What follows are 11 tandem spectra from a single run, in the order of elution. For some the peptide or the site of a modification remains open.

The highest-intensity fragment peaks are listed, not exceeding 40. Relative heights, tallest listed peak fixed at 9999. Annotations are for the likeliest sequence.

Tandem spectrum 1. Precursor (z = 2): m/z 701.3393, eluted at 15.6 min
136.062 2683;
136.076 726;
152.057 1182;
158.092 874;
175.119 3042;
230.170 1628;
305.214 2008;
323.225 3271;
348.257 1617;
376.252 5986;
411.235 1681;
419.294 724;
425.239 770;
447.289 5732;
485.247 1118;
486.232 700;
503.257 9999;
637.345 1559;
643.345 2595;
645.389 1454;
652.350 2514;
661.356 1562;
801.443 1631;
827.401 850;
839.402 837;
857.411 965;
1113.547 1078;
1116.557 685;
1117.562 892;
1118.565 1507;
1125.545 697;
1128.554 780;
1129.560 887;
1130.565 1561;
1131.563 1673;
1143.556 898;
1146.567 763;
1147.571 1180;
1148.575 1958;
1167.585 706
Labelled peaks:
| m/z | ion |
|---|---|
| 175.119 | y1+ |
| 503.257 | y5+ |
| 376.252 | b1+ |
| 447.289 | b2+ |
| 645.389 | b4+ |
| 158.092 | y1-NH3+ |
| 485.247 | y5-H2O+ |
| 486.232 | y5-NH3+ |
| 857.411 | y9-H3PO4+ |
| 801.443 | b6-H3PO4+ |
| 348.257 | a1+ |
| 419.294 | a2+ |
| 652.350 | precursor-H3PO4++ |
| 305.214 | cleaved tag |
Call: (+304.21)-AAPTSS(+79.97)PGSSR (confidence 0.90); alternatively (+304.21)-AAPTS(+79.97)SPGSSR (confidence 0.05)
Modified residues: a TMTpro tag on the N-terminus and phosphorylation on S6; Mass error: +1.3 ppm; Matched intensity: 53%; Bonds covered: 5 of 10

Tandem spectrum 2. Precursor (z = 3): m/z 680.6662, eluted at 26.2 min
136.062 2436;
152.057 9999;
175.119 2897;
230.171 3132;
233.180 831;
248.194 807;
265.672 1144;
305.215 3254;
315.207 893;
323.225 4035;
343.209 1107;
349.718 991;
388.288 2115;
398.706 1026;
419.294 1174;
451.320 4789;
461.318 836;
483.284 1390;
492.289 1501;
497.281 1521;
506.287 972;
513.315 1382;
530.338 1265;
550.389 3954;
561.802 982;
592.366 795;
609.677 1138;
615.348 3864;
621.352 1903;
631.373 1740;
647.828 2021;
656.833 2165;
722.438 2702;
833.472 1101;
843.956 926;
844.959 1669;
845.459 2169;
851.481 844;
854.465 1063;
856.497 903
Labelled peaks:
| m/z | ion |
|---|---|
| 451.320 | y1+ |
| 550.389 | y2+ |
| 722.438 | y4+ |
| 851.481 | y5+ |
| 461.318 | b1+ |
| 833.472 | y5-H2O+ |
| 530.338 | b2-H3PO4+ |
| 265.672 | b2-H3PO4++ |
| 315.207 | b3-H3PO4++ |
| 398.706 | b4-H3PO4++ |
| 305.215 | cleaved tag |
Call: (+304.21)-RS(+79.97)VS(+79.97)ASHEGDVK(+304.21) (confidence 0.95)
Modified residues: a TMTpro tag on the N-terminus, phosphorylation on S2, phosphorylation on S4 and a TMTpro tag on K12; Mass error: +1.6 ppm; Matched intensity: 27%; Bonds covered: 5 of 11

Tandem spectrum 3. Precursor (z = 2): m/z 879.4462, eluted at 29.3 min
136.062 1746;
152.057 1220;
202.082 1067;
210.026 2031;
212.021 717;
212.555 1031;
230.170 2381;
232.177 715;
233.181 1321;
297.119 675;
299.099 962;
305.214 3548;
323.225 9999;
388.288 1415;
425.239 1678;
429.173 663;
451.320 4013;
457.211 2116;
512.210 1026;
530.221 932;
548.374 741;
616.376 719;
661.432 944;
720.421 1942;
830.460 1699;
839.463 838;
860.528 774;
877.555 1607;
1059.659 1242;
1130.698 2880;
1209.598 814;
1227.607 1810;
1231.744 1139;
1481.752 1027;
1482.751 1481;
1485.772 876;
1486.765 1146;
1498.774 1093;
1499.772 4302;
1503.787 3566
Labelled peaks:
| m/z | ion |
|---|---|
| 451.320 | y1+ |
| 877.555 | y5+ |
| 429.173 | b4+ |
| 530.221 | b5+ |
| 661.432 | y3-NH3+ |
| 860.528 | y5-NH3+ |
| 1059.659 | y7-H3PO4+ |
| 1130.698 | y8-H3PO4+ |
| 1231.744 | y9-H3PO4+ |
| 616.376 | y9-H3PO4++ |
| 297.119 | b3-H2O+ |
| 512.210 | b5-H2O+ |
| 1209.598 | b12-H3PO4+ |
| 830.460 | precursor-H3PO4++ |
| 305.214 | cleaved tag |
Call: (+42.01)-ASNNTAS(+79.97)IAQARK(+304.21) (confidence 0.90)
Modified residues: acetylation on the N-terminus, phosphorylation on S7 and a TMTpro tag on K13; Mass error: -0.9 ppm; Matched intensity: 32%; Bonds covered: 4 of 12

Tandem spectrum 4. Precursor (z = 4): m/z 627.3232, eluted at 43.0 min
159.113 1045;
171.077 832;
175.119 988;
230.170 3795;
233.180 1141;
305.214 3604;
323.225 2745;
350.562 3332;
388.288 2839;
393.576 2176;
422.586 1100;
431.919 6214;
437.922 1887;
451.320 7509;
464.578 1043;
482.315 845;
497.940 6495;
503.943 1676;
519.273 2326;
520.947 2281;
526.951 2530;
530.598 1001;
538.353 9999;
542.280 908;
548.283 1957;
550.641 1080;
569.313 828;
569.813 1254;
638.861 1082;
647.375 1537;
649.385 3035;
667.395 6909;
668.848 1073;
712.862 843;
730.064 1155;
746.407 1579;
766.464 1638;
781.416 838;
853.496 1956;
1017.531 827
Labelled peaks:
| m/z | ion |
|---|---|
| 451.320 | y1+ |
| 538.353 | y2+ |
| 667.395 | y3+ |
| 766.464 | y4+ |
| 853.496 | y5+ |
| 464.578 | b6+++ |
| 649.385 | y3-H2O+ |
| 647.375 | b6-H3PO4++ |
| 305.214 | cleaved tag |
Call: (+304.21)-RS(+79.97)K(+304.21)SEDM(+15.99)DSVESK(+304.21) (confidence 0.50); alternatively (+304.21)-RSK(+304.21)S(+79.97)EDM(+15.99)DSVESK(+304.21) (confidence 0.50)

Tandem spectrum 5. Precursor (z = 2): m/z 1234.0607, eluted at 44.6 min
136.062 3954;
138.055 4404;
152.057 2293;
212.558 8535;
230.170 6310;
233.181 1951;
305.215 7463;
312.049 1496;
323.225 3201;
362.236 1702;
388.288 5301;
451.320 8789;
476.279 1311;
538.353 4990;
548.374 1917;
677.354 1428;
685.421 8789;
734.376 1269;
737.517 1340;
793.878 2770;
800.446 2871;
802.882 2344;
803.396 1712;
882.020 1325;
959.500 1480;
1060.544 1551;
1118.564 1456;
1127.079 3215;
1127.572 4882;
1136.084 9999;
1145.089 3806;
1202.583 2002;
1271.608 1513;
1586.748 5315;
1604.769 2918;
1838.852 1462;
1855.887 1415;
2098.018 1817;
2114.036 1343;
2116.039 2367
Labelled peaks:
| m/z | ion |
|---|---|
| 451.320 | y1+ |
| 538.353 | y2+ |
| 685.421 | y3+ |
| 800.446 | y4+ |
| 362.236 | b1+ |
| 476.279 | b2+ |
| 677.354 | b5+ |
| 734.376 | b6+ |
| 803.396 | b7-H3PO4+ |
| 959.500 | b8-H3PO4+ |
| 1202.583 | b10-H3PO4+ |
| 305.215 | cleaved tag |
Call: (+304.21)-GNGSGGS(+79.97)RENST(+79.97)VDFSK(+304.21) (confidence 0.45); alternatively (+304.21)-GNGSGGS(+79.97)RENS(+79.97)TVDFSK(+304.21) (confidence 0.35); alternatively (+304.21)-GNGSGGSRENS(+79.97)T(+79.97)VDFSK(+304.21) (confidence 0.15)

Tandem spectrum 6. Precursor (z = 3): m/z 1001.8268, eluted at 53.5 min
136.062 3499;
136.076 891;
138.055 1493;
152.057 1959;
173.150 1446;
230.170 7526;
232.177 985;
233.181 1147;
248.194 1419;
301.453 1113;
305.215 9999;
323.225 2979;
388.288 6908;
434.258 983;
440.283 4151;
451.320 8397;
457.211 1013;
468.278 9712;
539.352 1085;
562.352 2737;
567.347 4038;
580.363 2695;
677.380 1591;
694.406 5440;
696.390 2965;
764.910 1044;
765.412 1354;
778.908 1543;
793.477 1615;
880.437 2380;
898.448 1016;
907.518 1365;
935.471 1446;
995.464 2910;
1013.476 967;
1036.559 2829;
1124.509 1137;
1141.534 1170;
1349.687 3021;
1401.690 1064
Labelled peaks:
| m/z | ion |
|---|---|
| 451.320 | y1+ |
| 580.363 | y2+ |
| 694.406 | y3+ |
| 793.477 | y4+ |
| 907.518 | y5+ |
| 1036.559 | y6+ |
| 1349.687 | y9+ |
| 468.278 | b1+ |
| 567.347 | b2+ |
| 696.390 | b3+ |
| 562.352 | y2-H2O+ |
| 677.380 | y3-NH3+ |
| 765.412 | b4-H3PO4+ |
| 880.437 | b5-H3PO4+ |
| 995.464 | b6-H3PO4+ |
| 1124.509 | b7-H3PO4+ |
| 778.908 | b8-H3PO4++ |
| 935.471 | b11-H3PO4++ |
| 440.283 | a1+ |
| 539.352 | a2+ |
| 136.076 | Y immonium |
| 305.215 | cleaved tag |
Call: (+304.21)-YVES(+79.97)DDEK(+304.21)PTDENVNEK(+304.21) (confidence 0.99)
Modified residues: a TMTpro tag on the N-terminus, phosphorylation on S4, a TMTpro tag on K8 and a TMTpro tag on K17; Mass error: +0.2 ppm; Matched intensity: 66%; Bonds covered: 10 of 16

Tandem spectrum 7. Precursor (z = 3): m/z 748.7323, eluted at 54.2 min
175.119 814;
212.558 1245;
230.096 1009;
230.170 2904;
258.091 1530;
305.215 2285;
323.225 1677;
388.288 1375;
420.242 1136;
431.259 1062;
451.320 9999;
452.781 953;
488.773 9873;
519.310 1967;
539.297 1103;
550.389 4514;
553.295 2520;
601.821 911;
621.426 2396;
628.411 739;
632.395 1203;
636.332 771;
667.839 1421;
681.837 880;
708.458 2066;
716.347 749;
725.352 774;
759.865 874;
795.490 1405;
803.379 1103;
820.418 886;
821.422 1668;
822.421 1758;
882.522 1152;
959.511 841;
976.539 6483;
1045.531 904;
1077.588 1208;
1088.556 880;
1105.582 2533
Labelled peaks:
| m/z | ion |
|---|---|
| 451.320 | y1+ |
| 550.389 | y2+ |
| 621.426 | y3+ |
| 708.458 | y4+ |
| 795.490 | y5+ |
| 882.522 | y6+ |
| 323.225 | b3++ |
| 431.259 | b5++ |
| 976.539 | b6+ |
| 488.773 | b6++ |
| 1105.582 | b7+ |
| 553.295 | b7++ |
| 601.821 | b8++ |
| 681.837 | b9++ |
| 725.352 | b10++ |
| 628.411 | b3-NH3+ |
| 959.511 | b6-NH3+ |
| 1088.556 | b7-NH3+ |
| 716.347 | b10-H2O++ |
| 759.865 | b11-H2O++ |
| 803.379 | b12-H2O++ |
| 1077.588 | a7+ |
| 230.096 | int. PC(+57.02)-CO |
| 258.091 | int. PC(+57.02) |
| 305.215 | cleaved tag |
Call: (+304.21)-RALSEDEPC(+57.02)SSSAVK(+304.21) (confidence 0.99)
Modified residues: a TMTpro tag on the N-terminus, carbamidomethylation on C9 and a TMTpro tag on K15; Mass error: +1.7 ppm; Matched intensity: 75%; Bonds covered: 11 of 14

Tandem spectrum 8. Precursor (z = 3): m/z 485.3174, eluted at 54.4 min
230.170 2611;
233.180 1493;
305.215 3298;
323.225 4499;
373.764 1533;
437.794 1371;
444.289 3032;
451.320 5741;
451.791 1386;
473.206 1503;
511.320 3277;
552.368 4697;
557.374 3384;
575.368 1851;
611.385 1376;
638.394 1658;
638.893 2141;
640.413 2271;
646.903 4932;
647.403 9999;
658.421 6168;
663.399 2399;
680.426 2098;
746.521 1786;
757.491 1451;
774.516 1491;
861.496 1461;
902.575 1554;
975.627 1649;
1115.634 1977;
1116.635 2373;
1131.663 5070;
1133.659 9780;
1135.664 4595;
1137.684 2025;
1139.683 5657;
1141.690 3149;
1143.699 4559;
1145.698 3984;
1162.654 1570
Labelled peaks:
| m/z | ion |
|---|---|
| 451.320 | y1+ |
| 552.368 | y2+ |
| 680.426 | y3+ |
| 774.516 | b4+ |
| 902.575 | b5+ |
| 451.791 | b5++ |
| 663.399 | y3-NH3+ |
| 557.374 | b2-NH3+ |
| 658.421 | b3-NH3+ |
| 757.491 | b4-NH3+ |
| 746.521 | a4+ |
| 305.215 | cleaved tag |
Call: (+304.21)-RLTVQTK(+304.21) (confidence 0.95)
Modified residues: a TMTpro tag on the N-terminus and a TMTpro tag on K7; Mass error: +2.1 ppm; Matched intensity: 28%; Bonds covered: 3 of 6

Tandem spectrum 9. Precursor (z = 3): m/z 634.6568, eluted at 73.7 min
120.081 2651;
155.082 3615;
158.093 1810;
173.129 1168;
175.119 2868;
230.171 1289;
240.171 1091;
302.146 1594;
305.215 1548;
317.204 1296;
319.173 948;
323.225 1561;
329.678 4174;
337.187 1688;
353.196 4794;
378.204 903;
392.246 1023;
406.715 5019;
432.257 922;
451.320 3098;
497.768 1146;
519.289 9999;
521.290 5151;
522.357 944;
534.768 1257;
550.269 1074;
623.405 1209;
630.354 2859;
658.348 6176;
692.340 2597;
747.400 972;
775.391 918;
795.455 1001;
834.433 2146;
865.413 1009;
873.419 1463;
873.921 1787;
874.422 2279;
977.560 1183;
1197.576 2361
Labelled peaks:
| m/z | ion |
|---|---|
| 175.119 | y1+ |
| 319.173 | y3+ |
| 432.257 | y4+ |
| 519.289 | y5+ |
| 747.400 | y7+ |
| 834.433 | y8+ |
| 1197.576 | y11+ |
| 353.196 | b3++ |
| 534.768 | b6++ |
| 692.340 | b9++ |
| 158.093 | y1-NH3+ |
| 302.146 | y3-NH3+ |
| 775.391 | b4-NH3+ |
| 120.081 | F immonium |
| 305.215 | cleaved tag |
Call: (+304.21)-REDSFESLDSLGSR (confidence 0.99)
Modified residues: a TMTpro tag on the N-terminus; Mass error: +1.8 ppm; Matched intensity: 41%; Bonds covered: 7 of 13

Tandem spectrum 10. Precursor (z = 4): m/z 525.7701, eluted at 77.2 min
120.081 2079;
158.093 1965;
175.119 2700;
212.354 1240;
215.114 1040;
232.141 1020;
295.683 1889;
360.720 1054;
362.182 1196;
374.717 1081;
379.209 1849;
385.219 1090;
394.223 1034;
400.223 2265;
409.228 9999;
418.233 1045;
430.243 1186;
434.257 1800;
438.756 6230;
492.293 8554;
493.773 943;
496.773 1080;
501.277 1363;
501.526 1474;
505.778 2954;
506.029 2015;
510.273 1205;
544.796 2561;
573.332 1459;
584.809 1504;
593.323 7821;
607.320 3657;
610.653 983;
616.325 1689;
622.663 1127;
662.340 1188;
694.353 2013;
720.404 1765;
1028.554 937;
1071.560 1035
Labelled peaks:
| m/z | ion |
|---|---|
| 175.119 | y1+ |
| 232.141 | y2+ |
| 379.209 | y3+ |
| 492.293 | y4+ |
| 607.320 | y5+ |
| 720.404 | y6+ |
| 438.756 | y7++ |
| 544.796 | y9++ |
| 593.323 | y10++ |
| 434.257 | b1+ |
| 295.683 | b2++ |
| 374.717 | b4++ |
| 158.093 | y1-NH3+ |
| 215.114 | y2-NH3+ |
| 362.182 | y3-NH3+ |
| 430.243 | y7-NH3++ |
| 1071.560 | y9-NH3+ |
| 584.809 | y10-NH3++ |
| 573.332 | b2-NH3+ |
| 409.228 | b5-H3PO4++ |
| 501.277 | precursor-H3PO4++++ |
| 385.219 | int. DRI |
| 694.353 | int. PPDRID |
| 120.081 | F immonium |
| 501.526 | precursor-H3PO4++++ M+1 |
Call: (+304.21)-ERASS(+79.97)PPDRIDIFGR (confidence 0.98)
Modified residues: a TMTpro tag on the N-terminus and phosphorylation on S5; Mass error: +1.3 ppm; Matched intensity: 77%; Bonds covered: 12 of 14

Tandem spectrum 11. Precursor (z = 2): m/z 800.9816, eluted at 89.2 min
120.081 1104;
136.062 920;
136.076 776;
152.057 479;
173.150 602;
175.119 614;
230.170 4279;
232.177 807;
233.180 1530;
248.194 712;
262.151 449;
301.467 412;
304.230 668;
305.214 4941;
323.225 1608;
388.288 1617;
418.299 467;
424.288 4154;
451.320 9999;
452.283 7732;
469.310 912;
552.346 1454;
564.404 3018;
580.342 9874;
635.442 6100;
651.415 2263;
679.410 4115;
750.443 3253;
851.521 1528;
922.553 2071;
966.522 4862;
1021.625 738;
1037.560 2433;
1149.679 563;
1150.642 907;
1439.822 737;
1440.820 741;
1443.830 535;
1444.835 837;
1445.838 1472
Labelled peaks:
| m/z | ion |
|---|---|
| 451.320 | y1+ |
| 564.404 | y2+ |
| 635.442 | y3+ |
| 851.521 | y5+ |
| 922.553 | y6+ |
| 1021.625 | y7+ |
| 1149.679 | y8+ |
| 452.283 | b1+ |
| 580.342 | b2+ |
| 679.410 | b3+ |
| 750.443 | b4+ |
| 966.522 | b6+ |
| 1037.560 | b7+ |
| 1150.642 | b8+ |
| 424.288 | a1+ |
| 552.346 | a2+ |
| 651.415 | a3+ |
| 120.081 | F immonium |
| 305.214 | cleaved tag |
Call: (+304.21)-FQVATDALK(+304.21) (confidence 0.99)
Modified residues: a TMTpro tag on the N-terminus and a TMTpro tag on K9; Mass error: +0.3 ppm; Matched intensity: 77%; Bonds covered: 7 of 8

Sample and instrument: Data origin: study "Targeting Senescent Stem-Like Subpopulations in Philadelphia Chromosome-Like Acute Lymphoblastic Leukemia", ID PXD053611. Derived from Mus musculus. Cells were lysed, digested, desalted and labelled with TMT16, then pooled. The pool was separated by high-pH HPLC into 40 fractions concatenated to 20. Phosphopeptides were enriched with TiO2 and analysed on a Q Exactive HF. Sample conditions: run type: fraction series; material: leukemia cells from xenograft; health: CRLF2-rearranged Ph-like B-cell acute lymphoblastic leukemia; treatment: ruxolitinib in vivo; extract: TiO2 phosphopeptide enrichment; mixed channels: ruxolitinib 0, 3, 7, 28, 56 days in two xenograft models; fraction: 20. The proteins had been digested by trypsin. The fragmentation method was HCD, and the measurements were made on Q Exactive HF.